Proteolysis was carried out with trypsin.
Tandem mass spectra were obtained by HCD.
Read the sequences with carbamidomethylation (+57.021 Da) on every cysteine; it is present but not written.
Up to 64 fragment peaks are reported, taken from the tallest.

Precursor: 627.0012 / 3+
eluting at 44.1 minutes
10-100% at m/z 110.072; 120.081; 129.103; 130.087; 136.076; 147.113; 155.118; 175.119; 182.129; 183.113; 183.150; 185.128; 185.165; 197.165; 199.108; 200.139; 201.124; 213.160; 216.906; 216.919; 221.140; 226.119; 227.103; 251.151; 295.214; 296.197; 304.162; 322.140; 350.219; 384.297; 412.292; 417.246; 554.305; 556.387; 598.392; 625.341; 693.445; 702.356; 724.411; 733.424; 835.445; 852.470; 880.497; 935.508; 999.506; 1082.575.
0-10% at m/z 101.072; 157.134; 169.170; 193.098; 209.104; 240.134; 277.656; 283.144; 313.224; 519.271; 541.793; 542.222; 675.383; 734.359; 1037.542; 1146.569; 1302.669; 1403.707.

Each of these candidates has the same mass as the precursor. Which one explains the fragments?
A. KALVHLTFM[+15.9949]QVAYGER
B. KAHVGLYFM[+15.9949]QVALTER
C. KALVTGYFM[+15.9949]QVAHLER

KALVTGYFM[+15.9949]QVAHLER, labeled C.

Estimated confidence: very high, 99%
Ion assignments: 175.119 is y1 | 304.162 is y2 | 417.246 is y3 | 554.305 is y4 | 277.656 is y4^2 | 625.341 is y5 | 724.411 is y6 | 852.470 is y7 | 999.506 is y8 | 1146.569 is y9 | 734.359 is y12^2 | 200.139 is b2 | 313.224 is b3 | 412.292 is b4 | 733.424 is b7 | 880.497 is b8 | 835.445 is y7-NH3 | 935.508 is y8-CH4SO | 1082.575 is y9-CH4SO | 1403.707 is y12-CH4SO | 702.356 is y12-CH4SO^2 | 182.129 is b2-H2O | 183.113 is b2-NH3 | 295.214 is b3-H2O | 296.197 is b3-NH3 | 384.297 is a4 | 157.134 is internal-AL-CO | 185.128 is internal-AL | 185.165 is internal-LV-CO | 201.124 is internal-VT | 209.104 is internal-AH | 213.160 is internal-LV | 251.151 is internal-HL | 322.140 is internal-TGY | 101.072 is immonium Q | 110.072 is immonium H | 120.081 is immonium F | 136.076 is immonium Y